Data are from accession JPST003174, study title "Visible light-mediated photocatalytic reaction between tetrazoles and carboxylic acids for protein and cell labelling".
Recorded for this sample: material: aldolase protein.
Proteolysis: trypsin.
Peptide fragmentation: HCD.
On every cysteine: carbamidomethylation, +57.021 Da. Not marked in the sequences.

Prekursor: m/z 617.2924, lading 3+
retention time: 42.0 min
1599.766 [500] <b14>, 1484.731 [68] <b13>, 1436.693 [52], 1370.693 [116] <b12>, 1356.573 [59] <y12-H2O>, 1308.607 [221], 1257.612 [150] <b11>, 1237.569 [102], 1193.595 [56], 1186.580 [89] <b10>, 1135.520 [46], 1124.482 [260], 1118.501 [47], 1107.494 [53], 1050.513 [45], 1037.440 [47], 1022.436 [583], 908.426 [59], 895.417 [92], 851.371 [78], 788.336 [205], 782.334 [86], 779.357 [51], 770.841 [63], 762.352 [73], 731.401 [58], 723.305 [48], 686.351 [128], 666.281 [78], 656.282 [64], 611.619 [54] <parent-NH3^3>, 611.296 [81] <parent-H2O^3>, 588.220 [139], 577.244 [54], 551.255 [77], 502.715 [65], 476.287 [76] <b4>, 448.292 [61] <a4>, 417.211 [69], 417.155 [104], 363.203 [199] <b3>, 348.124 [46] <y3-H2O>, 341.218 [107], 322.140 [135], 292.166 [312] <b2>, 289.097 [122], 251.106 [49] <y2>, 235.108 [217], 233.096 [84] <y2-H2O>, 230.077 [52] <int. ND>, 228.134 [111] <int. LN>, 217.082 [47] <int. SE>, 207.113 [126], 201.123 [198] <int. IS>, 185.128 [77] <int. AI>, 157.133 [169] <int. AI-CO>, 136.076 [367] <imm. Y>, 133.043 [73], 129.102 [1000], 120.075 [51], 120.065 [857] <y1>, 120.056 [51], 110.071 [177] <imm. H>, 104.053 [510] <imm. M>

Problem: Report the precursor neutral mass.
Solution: The m/z less the proton mass (1.00728), all multiplied by 3, is 1848.855 Da.

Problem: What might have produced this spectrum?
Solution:
1. YKAISEELDHALNDMT: 99%

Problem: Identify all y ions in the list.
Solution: y1 and y2.